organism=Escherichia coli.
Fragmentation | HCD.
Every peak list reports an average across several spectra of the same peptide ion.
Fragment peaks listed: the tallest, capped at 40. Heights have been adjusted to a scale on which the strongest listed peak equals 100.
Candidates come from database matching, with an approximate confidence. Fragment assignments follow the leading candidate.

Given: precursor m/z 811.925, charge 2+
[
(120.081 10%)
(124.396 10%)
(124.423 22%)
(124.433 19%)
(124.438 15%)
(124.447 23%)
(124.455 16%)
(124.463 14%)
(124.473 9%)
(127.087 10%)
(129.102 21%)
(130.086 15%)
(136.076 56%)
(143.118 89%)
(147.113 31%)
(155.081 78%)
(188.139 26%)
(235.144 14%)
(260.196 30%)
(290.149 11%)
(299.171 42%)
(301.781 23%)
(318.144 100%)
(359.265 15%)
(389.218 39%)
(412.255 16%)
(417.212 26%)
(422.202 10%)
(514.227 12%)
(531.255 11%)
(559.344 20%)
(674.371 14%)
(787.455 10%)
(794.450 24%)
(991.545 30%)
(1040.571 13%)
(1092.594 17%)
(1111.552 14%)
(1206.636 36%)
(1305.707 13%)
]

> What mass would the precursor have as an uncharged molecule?
In daltons, 1621.835, from (m/z − 1.00728) × 2.

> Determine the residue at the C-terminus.
Lysine, written K.

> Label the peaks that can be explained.
immonium F at 120.08, a2 at 127.09, y1-H2O at 129.10, y1-NH3 at 130.09, immonium Y at 136.08, y1 at 147.11, b2 at 155.08, y2 at 260.20, a3 at 290.15, b3 at 318.14, y3 at 359.27, a4 at 389.22, b4 at 417.21, b5-NH3 at 514.23, b5 at 531.26, y5 at 559.34, y6 at 674.37, y7 at 787.46, y9 at 991.55, y10 at 1092.59, y11 at 1206.64, y12 at 1305.71

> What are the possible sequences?
PGYVNTGFIDAEVLK
Confidence in the match: 99%
Runners-up: nothing close

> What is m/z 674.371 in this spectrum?
m/z 674.371 is due to y6, that is, the last 6 residues (DAEVLK), charge 1+.

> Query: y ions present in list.
y1, y2, y3, y5, y6, y7, y9, y10, y11 and y12.

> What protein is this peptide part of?
Protein UshA (ushA, P07024), residues 513 to 527.

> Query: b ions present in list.
b2, b3, b4 and b5.